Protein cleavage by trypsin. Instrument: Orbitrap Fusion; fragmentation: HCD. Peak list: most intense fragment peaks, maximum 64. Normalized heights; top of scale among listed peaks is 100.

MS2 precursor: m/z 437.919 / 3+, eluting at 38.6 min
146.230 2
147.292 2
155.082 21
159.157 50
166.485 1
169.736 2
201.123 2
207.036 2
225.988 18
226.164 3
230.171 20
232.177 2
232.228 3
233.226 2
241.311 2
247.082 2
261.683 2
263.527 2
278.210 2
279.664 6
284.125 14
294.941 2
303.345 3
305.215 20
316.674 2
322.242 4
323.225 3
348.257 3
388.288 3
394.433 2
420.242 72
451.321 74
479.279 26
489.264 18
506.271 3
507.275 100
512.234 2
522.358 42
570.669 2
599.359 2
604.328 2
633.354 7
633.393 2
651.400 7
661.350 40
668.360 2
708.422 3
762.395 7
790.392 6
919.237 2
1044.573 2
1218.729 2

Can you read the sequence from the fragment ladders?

For the precursor at m/z 437.919 in charge state 3+, the neutral mass is 1310.735 Da.

The y series is read from the C-terminus and starts from water plus a proton (19.018):
y1 451.321: +432.303 = K(+304.21)
y2 522.358: +71.037 = A
y3 651.400: +129.042 = E
y4 708.422: +57.022 = G
Interval from the last y ion to the full peptide (MH+): 603.32 = a gap of unknown composition

b series, read from the N-terminus, starting from a proton (1.007):
b1 420.242: +419.235 = D with the terminal +304.21
b2 507.275: +87.033 = S
b3 604.328: +97.053 = P
b4 661.350: +57.022 = G
b5 790.392: +129.042 = E
Subtracting water and the last b ion from MH+: 503.34 = possibly A + K(+304.21) (order not shown)

The matching sequence is (tmtpro)-DSPGEAK(tmtpro), which has a calculated mass of 1310.733 Da.

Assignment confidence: firm
Identified fragments:
* 507.275 = b2
* 451.321 = y1
* 420.242 = b1
* 522.358 = y2
* 661.350 = b4
* 479.279 = a2
* 155.082 = internal PG
* 305.215 = whole tag
* 489.264 = b2-H2O
* 284.125 = internal PGE
* 762.395 = a5
* 633.354 = a4
* 651.400 = y3
* 790.392 = b5
* 226.164 = y1 2+
* 708.422 = y4
* 604.328 = b3
* 261.683 = y2 2+
* 633.393 = y3-H2O